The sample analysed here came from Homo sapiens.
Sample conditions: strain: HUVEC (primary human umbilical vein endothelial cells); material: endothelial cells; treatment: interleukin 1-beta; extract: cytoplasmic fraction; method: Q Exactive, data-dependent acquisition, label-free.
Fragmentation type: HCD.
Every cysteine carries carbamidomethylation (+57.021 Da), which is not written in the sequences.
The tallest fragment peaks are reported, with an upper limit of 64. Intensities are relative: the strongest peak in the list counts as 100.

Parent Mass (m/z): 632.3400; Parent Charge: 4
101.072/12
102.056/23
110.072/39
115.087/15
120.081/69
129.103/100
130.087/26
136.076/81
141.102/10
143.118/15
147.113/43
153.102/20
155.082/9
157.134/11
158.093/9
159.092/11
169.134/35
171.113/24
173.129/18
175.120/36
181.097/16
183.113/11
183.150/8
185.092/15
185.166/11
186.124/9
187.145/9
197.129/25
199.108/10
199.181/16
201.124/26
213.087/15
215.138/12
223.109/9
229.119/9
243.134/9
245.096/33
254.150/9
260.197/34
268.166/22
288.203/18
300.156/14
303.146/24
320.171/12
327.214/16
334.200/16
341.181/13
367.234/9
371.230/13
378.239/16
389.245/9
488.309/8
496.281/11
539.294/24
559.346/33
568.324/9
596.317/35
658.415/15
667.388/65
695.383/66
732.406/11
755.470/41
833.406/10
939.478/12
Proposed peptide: LGRPDGVPM[Oxidation]PDKYSLEPVAVELK
ID confidence: very strong, 99%
Modifications: oxidation on M9 | Elemental formula: C113H184N28O35S | Calculated monoisotopic mass: 2525.3200 Da | Protein: Phosphoglycerate kinase 1 (PGK1, P00558) | Protein positions: 64-86 | Taxon: Homo sapiens | Precursor neutral mass: 2525.331 Da | Order not shown by the fragments: L1-G2, P4-D5, P8-M9, P10-E16
Interpreted peaks: y1 (147.113), y2 (260.197), y3 (389.245), y4 (488.309), y5 (559.346), y6 (658.415), y7 (755.470), y7++ (378.239), b2 (171.113), b3 (327.214), b5 (539.294), b6 (596.317), b7 (695.383), b9 (939.478), y1-H2O (129.103), y1-NH3 (130.087), y3-H2O (371.230), b2-H2O (153.102), a2 (143.118), a6 (568.324), a7 (667.388), int GVP (254.150), int PVA (268.166), int AVE (300.156), int PDK (341.181), int PVAV (367.234), int PVAVE (496.281), E immonium (102.056), Y immonium (136.076)